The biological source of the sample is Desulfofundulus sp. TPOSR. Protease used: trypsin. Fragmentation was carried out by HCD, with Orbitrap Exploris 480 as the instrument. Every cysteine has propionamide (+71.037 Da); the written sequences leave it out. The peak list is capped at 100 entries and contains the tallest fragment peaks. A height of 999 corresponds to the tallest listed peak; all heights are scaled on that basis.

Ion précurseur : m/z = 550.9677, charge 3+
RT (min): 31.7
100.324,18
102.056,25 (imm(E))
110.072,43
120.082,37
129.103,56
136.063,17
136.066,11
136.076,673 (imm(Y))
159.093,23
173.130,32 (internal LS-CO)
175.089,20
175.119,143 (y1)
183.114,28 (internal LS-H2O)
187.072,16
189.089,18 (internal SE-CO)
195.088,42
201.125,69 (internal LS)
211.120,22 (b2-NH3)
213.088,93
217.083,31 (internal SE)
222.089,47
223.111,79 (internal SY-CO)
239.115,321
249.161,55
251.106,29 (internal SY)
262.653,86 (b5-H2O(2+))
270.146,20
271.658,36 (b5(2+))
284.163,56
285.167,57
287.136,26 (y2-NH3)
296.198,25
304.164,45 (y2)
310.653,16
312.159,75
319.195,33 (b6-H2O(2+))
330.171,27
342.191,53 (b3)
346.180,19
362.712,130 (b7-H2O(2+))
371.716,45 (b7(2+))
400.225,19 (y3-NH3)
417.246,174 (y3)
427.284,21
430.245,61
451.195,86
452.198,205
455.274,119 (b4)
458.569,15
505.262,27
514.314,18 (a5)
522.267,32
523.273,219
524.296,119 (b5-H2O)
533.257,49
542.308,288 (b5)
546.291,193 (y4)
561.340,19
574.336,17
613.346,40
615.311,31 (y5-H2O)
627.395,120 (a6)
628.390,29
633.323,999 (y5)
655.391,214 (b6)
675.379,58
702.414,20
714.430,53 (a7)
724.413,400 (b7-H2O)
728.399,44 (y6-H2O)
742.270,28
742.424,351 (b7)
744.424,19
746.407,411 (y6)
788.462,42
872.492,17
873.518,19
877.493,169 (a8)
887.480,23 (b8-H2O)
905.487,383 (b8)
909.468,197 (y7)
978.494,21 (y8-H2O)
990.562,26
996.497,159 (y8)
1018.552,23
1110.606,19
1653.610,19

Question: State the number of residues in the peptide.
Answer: 14 residues in total.

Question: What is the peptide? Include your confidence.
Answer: {"RANLSLSYLSEIER": "firm"}

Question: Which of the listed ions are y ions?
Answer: y1, y2, y3, y4, y5, y6, y7 and y8.

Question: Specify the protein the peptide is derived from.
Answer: Helix-turn-helix domain-containing protein (GFC01_07655, A0A6N7IRN4, Desulfofundulus thermobenzoicus), residues 25 to 38 (other genes whose proteins hold it: 1).

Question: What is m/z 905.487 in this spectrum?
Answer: The annotation at m/z 905.487 is b8, which stands for the first 8 residues (RANLSLSY), charge 1+.

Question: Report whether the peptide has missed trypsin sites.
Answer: 1 skipped, after R1.